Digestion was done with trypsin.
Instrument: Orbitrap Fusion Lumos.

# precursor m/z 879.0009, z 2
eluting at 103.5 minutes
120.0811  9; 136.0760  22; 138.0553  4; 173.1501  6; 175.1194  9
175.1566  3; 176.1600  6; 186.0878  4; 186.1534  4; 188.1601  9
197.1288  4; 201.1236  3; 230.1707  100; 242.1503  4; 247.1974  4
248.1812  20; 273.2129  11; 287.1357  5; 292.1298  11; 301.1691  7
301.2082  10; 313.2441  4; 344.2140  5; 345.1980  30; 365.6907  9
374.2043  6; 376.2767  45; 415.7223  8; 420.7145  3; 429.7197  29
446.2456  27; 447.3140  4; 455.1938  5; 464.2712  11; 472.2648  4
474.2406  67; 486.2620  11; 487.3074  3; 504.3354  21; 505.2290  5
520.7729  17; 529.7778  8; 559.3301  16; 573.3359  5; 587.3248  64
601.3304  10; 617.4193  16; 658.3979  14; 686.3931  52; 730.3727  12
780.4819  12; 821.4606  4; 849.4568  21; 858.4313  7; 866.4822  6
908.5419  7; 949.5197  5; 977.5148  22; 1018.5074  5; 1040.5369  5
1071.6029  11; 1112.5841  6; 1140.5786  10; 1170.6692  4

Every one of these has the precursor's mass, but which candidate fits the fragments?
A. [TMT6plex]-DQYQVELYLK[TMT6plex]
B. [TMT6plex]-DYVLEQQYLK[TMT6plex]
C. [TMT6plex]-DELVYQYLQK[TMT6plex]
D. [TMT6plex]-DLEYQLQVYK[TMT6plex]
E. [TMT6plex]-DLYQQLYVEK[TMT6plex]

C fits best.

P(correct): 99%
Ion assignments: 136.0760 Y immonium | 230.1707 tag ion | 242.1503 int. LQ | 292.1298 int. YQ | 345.1980 b1 | 376.2767 y1 | 446.2456 a2 | 455.1938 int. YQY | 474.2406 b2 | 487.3074 y2-NH3 | 504.3354 y2 | 559.3301 a3 | 587.3248 b3 | 617.4193 y3 | 658.3979 a4 | 686.3931 b4 | 780.4819 y4 | 821.4606 a5 | 849.4568 b5 | 908.5419 y5 | 949.5197 a6 | 977.5148 b6 | 1071.6029 y6 | 1112.5841 a7 | 1140.5786 b7 | 1170.6692 y7